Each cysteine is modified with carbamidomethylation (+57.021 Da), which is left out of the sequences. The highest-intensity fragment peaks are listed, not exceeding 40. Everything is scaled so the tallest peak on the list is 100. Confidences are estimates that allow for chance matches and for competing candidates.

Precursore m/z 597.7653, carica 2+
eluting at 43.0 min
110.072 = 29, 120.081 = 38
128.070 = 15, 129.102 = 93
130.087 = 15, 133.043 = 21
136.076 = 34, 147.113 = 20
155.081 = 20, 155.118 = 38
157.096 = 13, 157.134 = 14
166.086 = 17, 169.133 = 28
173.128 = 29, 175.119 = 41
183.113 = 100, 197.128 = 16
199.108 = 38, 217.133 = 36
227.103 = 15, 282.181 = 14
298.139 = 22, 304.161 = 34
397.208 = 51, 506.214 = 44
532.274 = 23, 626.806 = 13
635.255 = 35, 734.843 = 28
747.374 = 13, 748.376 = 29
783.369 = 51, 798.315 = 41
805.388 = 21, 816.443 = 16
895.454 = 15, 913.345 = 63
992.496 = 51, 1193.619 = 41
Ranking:
  (+26)-VGVDYEGGGCR, probability 90%
PTMs: an acetaldehyde adduct on the N-terminus | Calculated monoisotopic mass: 1193.5135 Da | Mass error: +2.1 ppm | Explained intensity: 38% | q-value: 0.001 | From protein: Procollagen-lysine,2-oxoglutarate 5-dioxygenase 1 (PLOD1, Q02809) | Species: Homo sapiens
Annotated peaks:
| m/z | ion |
|---|---|
| 175.119 | y1 +R |
| 506.214 | y5 |
| 635.255 | y6 +E |
| 798.315 | y7 +Y |
| 913.345 | y8 +D |
| 183.113 | b2 +(+26)-VG |
| 282.181 | b3 +V |
| 397.208 | b4 +D |
| 155.118 | a2 |
| 133.043 | immonium C(cam) |
| 136.076 | immonium Y |

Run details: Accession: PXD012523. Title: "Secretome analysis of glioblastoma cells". The analysed material came from Homo sapiens. Sample conditions: strain: LN308 glioblastoma cell line; material: conditioned medium (secretome); medium: serum-free DMEM; extract: ethanol-precipitated proteins, tryptic digest. Digestion enzyme: trypsin. The mass spectrometer used for acquisition was Q Exactive.